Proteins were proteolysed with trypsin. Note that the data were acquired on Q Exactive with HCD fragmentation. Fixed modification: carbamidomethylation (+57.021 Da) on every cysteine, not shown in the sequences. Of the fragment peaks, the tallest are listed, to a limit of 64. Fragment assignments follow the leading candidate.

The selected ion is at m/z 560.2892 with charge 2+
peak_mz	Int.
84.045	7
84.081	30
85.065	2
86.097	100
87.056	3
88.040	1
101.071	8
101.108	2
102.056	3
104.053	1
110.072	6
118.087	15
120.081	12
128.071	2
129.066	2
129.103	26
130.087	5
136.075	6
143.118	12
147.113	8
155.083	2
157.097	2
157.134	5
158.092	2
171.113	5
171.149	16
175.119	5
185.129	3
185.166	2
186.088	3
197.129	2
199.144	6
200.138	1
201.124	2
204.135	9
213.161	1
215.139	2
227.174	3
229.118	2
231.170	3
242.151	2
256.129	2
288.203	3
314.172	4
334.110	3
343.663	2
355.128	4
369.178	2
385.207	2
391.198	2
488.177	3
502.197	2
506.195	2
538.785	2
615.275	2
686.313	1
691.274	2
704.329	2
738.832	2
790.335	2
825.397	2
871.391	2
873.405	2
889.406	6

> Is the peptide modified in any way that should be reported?
Yes, it is modified: oxidation on M5.

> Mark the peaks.
118.087: y(1)
231.170: y(2)
199.144: b(2)
314.172: b(3)
385.207: b(4)
704.329: b(7)
889.406: b(9)
213.161: y(2)-H2O
615.275: b(6)-H2O
686.313: b(7)-H2O
871.391: b(9)-H2O
171.149: a(2)
143.118: internal GI-CO
158.092: internal QG-CO
171.113: internal GI
186.088: internal QG
84.045: imm(Q-NH3)
86.097: imm(L/I)
88.040: imm(D)
101.071: imm(Q)
104.053: imm(M)

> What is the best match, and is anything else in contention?
  VVDAM[+15.9949]TAQGIV [99%]

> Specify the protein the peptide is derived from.
Glutamate dehydrogenase (ANACAC_03049, B0MHT7, Anaerostipes caccae), residues 455 to 465 (other genes whose proteins hold it: 1).